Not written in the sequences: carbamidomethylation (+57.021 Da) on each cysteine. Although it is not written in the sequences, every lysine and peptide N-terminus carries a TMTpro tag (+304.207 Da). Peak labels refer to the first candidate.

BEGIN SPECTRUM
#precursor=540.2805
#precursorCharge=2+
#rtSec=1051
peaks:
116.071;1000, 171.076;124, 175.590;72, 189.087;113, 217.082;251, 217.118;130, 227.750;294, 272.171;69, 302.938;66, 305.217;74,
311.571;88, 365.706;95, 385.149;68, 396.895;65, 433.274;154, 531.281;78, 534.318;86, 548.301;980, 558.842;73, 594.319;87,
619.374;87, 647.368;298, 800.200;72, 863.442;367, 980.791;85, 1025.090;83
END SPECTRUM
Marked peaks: 116.071 y1, 217.118 y2, 433.274 b1, 548.301 b2, 647.368 b3, 863.442 b5, 619.374 a3, 531.281 precursor-H2O++, 189.087 internal TD-CO, 217.082 internal TD, 305.217 cleaved tag
Call: QDVTDTP 0.98
Molecular formula: C39[13C]7H75N9[15N]2O18 | Monoisotopic mass: 1078.5467 Da | Precursor mass error: -0.2 ppm | Cleavages seen: 5 of 6

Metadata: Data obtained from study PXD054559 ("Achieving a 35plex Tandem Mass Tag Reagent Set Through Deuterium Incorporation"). Organism of origin: Homo sapiens. Conditions of this sample: material: cells. Digest: trypsin. Fragment ions were generated by HCD.